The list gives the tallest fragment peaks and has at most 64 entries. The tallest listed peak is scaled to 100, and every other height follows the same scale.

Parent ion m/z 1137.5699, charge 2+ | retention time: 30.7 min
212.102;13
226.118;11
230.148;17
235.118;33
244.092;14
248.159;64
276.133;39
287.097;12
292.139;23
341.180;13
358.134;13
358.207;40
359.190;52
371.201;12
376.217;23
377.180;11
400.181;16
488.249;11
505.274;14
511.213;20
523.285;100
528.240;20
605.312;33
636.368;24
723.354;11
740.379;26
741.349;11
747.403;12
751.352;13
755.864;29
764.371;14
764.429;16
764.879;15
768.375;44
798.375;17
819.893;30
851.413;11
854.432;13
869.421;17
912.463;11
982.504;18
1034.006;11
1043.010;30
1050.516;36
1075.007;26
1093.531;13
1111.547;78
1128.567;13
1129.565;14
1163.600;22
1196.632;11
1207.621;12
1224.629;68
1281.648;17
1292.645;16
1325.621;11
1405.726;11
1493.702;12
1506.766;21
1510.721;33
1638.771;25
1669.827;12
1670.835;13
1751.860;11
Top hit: ANKGPHYTLEIGNDQIFQTK
Match probability: 0.99
Close rivals: none
Calculated monoisotopic mass: 2273.1440 Da
Precursor error: -8.3 ppm
Share of listed intensity explained: 81%
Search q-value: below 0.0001
Observed mass: 2273.125 Da
Residues whose order the peaks leave open: A1-G4, P5-H6, N13-D14, T19-K20
Explained peaks:
| m/z | ion |
|---|---|
| 230.148 | y2-H2O |
| 235.118 | int. PH |
| 244.092 | int. DQ |
| 248.159 | y2 |
| 276.133 | int. FQ |
| 287.097 | int. GND |
| 292.139 | int. GPH |
| 358.134 | int. NDQ |
| 358.207 | y3-H2O |
| 359.190 | y3-NH3 |
| 371.201 | b4 |
| 376.217 | y3 |
| 377.180 | int. FQT |
| 400.181 | int. IGND |
| 505.274 | y4-H2O |
| 523.285 | y4 |
| 605.312 | b6 |
| 636.368 | y5 |
| 740.379 | a7 |
| 741.349 | int. PHYTLE |
| 747.403 | y6-NH3 |
| 751.352 | b7-NH3 |
| 755.864 | b14^2 |
| 764.429 | y6 |
| 768.375 | b7 |
| 819.893 | b15^2 |
| 851.413 | b8-H2O |
| 869.421 | b8 |
| 982.504 | b9 |
| 1050.516 | y9 |
| 1093.531 | b10-H2O |
| 1111.547 | b10 |
| 1128.567 | parent-H2O^2 |
| 1163.600 | y10 |
| 1196.632 | a11 |
| 1224.629 | b11 |
| 1281.648 | b12 |
| 1292.645 | y11 |
| 1405.726 | y12 |
| 1493.702 | b14-NH3 |
| 1506.766 | y13 |
| 1510.721 | b14 |
| 1638.771 | b15 |
| 1669.827 | y14 |
| 1670.835 | y14 M+1 |
| 1751.860 | b16 |

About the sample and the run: Derived from Flavobacterium johnsoniae UW101. The sample: strain: UW101; material: soluble fraction; extract: SDS-PAGE gel bands, trypsin digest. Enzymatic digestion was performed using trypsin. Spectra were acquired on Orbitrap Fusion Lumos.